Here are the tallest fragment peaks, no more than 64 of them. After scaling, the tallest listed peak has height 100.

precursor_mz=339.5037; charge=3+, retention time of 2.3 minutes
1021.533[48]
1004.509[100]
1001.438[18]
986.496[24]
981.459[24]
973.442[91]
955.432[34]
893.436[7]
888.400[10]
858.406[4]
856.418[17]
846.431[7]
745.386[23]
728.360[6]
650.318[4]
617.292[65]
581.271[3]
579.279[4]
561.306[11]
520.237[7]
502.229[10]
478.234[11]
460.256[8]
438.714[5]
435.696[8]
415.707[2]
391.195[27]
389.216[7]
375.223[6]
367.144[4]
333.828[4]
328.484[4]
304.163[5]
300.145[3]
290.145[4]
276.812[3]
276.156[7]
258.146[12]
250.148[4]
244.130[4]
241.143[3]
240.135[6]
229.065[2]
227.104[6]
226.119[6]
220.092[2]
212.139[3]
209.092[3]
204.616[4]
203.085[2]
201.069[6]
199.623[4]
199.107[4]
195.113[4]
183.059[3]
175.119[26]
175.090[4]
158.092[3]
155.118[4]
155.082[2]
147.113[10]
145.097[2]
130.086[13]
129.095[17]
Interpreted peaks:
- y1 +R, 175.119
- y2 +D, 290.145
- y3 +V, 389.216
- y3^2, 195.113
- y4 +A, 460.256
- y5 +T, 561.306
- y8 +SCH, 888.400
- y1-NH3, 158.092
- y8-H2O^2, 435.696
- b2-NH3, 199.107
- b4-NH3^2, 220.092
- p-NH3^3, 333.828
Shortlist:
1) KSCHTAVDR - 0.90
Mods: none
Elemental formula: C40H69N15O14S
Explained intensity: 12%
Backbone bonds with an ion: 6 of 8
Measured neutral mass: 1015.489 Da

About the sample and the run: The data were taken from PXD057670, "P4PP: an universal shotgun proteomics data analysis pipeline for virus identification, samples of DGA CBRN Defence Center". For digestion, trypsin was used. Instrument = Q Exactive.